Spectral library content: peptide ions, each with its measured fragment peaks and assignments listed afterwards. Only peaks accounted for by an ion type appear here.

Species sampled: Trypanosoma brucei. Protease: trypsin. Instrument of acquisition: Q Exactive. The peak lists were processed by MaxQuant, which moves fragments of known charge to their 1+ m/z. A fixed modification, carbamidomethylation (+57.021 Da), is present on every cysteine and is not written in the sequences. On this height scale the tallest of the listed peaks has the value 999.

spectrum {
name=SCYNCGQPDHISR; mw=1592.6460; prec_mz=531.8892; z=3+
       m/z        int annotation
   101.072         59 immonium Q
   110.072         39 immonium H
   133.043         80 immonium C(cam)
   136.076        367 immonium Y
   175.119        121         y1
   186.087         31 internal GQ
   218.060         31 internal CG
   220.075         82         a2
   248.070        248         b2
   262.152        115         y2
   275.081         97 internal NC
   278.113         63 internal YN
   332.102         35 internal NCG
   346.119         72 internal CGQ
   375.236         67         y3
   417.714         32   y7-H2O^2
   438.145         38 internal CYN
   512.295        350         y4
   627.322         42         y5
   706.360         60     y6-H2O
   724.375        999         y6
   835.411         73     y7-NH3
   852.434         32         y7
   909.456        211         y8
  1052.461         61     y9-NH3
  1069.487        239         y9
  1166.502         66    y10-NH3
  1183.529        120        y10
  1346.590        103        y11
}
ID confidence: 0.99

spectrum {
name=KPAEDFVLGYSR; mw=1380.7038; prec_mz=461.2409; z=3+
       m/z        int annotation
   102.056         75 immonium E
   120.081        918 immonium F
   136.076        446 immonium Y
   143.118        134 internal LG-CO
   158.092         72     y1-NH3
   171.113         71 internal LG
   175.119        283         y1
   185.165        231 internal VL-CO
   213.160         98 internal VL
   245.126         90     y2-NH3
   262.152         78         y2
   413.167         80 internal PAED
   425.215        121         y3
   482.237        999         y4
   541.263        201         b5
   560.235         87 internal PAEDF
   595.321        785         y5
   688.330        635         b6
   787.400        417         b7
}
ID confidence: 0.99